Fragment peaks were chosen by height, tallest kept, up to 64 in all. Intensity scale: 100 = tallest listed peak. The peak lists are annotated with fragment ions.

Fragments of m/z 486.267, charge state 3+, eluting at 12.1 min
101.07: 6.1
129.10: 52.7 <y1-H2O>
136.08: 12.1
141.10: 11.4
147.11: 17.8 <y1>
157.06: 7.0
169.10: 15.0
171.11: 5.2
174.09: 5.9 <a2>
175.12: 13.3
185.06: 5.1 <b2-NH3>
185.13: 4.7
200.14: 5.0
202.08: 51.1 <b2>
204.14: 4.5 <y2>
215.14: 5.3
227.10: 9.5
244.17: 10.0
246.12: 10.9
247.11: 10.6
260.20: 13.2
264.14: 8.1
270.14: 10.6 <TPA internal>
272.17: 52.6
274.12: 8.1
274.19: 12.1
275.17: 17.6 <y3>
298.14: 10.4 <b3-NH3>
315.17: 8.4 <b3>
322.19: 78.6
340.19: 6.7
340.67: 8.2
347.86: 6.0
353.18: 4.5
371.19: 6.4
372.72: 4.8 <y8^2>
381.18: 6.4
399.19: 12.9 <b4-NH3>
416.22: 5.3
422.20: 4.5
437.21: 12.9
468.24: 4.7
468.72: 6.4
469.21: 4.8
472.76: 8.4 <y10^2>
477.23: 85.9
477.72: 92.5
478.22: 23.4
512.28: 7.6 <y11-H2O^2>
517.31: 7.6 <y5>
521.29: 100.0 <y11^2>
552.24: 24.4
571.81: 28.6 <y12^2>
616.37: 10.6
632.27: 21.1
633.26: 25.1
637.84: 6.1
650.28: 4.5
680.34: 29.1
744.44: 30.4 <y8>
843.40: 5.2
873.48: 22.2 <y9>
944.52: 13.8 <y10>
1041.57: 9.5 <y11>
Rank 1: SNLTPAEGAVNKAGK
Probability correct: 90%
Molecular formula: C61H105N19O22
Monoisotopic mass: 1455.7682 Da
Explained intensity: 38%
Bonds covered: 10 of 14
Species: Cellulophaga lytica

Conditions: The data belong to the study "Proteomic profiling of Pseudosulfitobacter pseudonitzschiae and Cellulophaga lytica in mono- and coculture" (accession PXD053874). The study's record names Cellulophaga lytica and Pseudosulfitobacter pseudonitzschiae. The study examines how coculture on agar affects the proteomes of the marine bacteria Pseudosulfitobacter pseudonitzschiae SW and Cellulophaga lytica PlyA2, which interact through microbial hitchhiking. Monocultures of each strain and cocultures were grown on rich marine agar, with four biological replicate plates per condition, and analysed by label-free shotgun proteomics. The sample: material: cells from agar colonies; medium: RMAR agar (1.2% agar). Peptides were produced with trypsin as the protease. Recorded with HCD fragmentation (instrument: Orbitrap Exploris 480).